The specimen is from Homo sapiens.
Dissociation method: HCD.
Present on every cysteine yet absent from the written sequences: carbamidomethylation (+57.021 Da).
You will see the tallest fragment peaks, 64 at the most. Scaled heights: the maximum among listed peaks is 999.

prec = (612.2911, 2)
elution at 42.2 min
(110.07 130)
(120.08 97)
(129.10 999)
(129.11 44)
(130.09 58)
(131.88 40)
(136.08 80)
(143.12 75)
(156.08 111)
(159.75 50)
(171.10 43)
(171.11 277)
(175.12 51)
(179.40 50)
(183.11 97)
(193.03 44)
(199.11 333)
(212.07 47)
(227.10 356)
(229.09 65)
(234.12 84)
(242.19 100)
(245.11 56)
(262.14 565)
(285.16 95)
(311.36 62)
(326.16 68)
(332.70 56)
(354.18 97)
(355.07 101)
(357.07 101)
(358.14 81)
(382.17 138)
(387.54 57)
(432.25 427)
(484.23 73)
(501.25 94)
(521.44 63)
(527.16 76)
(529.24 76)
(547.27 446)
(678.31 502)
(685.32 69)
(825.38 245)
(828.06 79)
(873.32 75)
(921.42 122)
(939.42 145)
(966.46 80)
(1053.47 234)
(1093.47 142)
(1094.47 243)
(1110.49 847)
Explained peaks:
1110.49 → y10
262.14 → y2
678.31 → y6
547.27 → y5
432.25 → y4
171.11 → b2
825.38 → y7
1053.47 → y9
939.42 → y8
1093.47 → y10-NH3
382.17 → b4-NH3
921.42 → y8-H2O
242.19 → int LK
120.08 → imm(F)
285.16 → b3
529.24 → b5-NH3
143.12 → a2
229.09 → int NN
245.11 → y2-NH3
Peptide matches:
1. IGNNFMDGLKD, probability 0.99
Mods: none | Theoretical neutral mass: 1222.5652 Da | Matched intensity: 53% | Protein: Calponin-1 (CNN1, P51911) | Position in protein: 46-56 | Neutral mass: 1222.568 Da | Stretches of unproven order: G8-L9, K10-D11